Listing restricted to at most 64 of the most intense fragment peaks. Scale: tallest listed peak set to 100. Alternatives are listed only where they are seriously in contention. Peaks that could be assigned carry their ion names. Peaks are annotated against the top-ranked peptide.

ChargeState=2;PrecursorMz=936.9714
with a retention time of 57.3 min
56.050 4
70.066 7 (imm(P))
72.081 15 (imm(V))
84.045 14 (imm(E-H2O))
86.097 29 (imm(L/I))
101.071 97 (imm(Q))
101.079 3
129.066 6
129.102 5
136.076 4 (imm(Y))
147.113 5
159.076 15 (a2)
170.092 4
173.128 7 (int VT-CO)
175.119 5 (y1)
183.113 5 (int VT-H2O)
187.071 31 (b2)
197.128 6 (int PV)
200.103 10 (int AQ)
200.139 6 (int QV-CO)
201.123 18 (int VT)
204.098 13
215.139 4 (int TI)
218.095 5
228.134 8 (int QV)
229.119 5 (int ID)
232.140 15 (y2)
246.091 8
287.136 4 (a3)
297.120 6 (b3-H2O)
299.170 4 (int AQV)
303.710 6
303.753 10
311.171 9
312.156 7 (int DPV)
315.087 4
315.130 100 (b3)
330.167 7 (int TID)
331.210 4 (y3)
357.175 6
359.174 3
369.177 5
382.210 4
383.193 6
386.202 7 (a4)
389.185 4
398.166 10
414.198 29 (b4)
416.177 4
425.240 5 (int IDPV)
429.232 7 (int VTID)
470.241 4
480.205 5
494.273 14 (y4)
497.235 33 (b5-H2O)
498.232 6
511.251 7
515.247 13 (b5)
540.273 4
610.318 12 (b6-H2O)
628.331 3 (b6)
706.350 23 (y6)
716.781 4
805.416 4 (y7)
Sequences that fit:
  DAQVTIDPVEVPDYVGR, 0.99
Mods: none
Calculated monoisotopic mass: 1871.9265 Da
Error: +0.9 ppm
Bonds covered: 11 of 16
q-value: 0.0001
Neutral mass: 1871.928 Da
Stretches of unproven order: D1-A2, D7-E10, P12-D13

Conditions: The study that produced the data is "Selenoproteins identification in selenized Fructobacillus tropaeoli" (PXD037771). The sample was sourced from Fructobacillus tropaeoli. Enzymatic digestion was performed using trypsin. MS2 spectra: HCD, acquired on Q Exactive HF.